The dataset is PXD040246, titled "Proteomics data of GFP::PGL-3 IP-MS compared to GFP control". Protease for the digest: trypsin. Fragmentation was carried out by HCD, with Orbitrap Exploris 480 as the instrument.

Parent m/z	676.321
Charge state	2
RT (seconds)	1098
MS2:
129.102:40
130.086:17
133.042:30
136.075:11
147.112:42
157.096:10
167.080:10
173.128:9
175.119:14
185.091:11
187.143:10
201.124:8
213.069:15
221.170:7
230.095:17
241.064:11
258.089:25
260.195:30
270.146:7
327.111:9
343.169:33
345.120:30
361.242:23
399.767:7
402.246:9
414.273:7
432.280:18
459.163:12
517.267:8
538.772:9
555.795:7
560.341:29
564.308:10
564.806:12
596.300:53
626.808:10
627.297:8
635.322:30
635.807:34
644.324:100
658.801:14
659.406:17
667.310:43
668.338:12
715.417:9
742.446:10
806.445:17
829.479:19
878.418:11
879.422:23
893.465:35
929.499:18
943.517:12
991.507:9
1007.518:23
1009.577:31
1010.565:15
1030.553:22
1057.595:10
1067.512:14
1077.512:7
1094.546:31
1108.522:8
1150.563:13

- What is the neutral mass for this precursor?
  Take the m/z, subtract 1.00728, multiply what remains by 2, and you get 1350.627 Da.

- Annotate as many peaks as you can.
  147.112: y1; 260.195: y2; 361.242: y3; 432.280: y4; 560.341: y5; 659.406: y6; 806.445: y7; 893.465: y8; 1007.518: y9; 1094.546: y10; 596.300: y11²⁺; 258.089: b2; 345.120: b3; 459.163: b4; 129.102: y1-H2O; 130.086: y1-NH3; 414.273: y4-H2O; 742.446: y7-CH4SO; 943.517: y9-CH4SO; 1030.553: y10-CH4SO; 1077.512: y10-NH3; 538.772: y10-H2O²⁺; 327.111: b3-H2O; 133.042: a1; 230.095: a2; 667.310: precursor-H2O²⁺; 157.096: PS-CO internal; 167.080: PS-H2O internal; 185.091: PS internal

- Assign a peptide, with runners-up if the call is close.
  1. C(cam)PSNSM(ox)VQATLK | 99%

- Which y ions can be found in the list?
  y1, y2, y3, y4, y5, y6, y7, y8, y9, y10 and y11.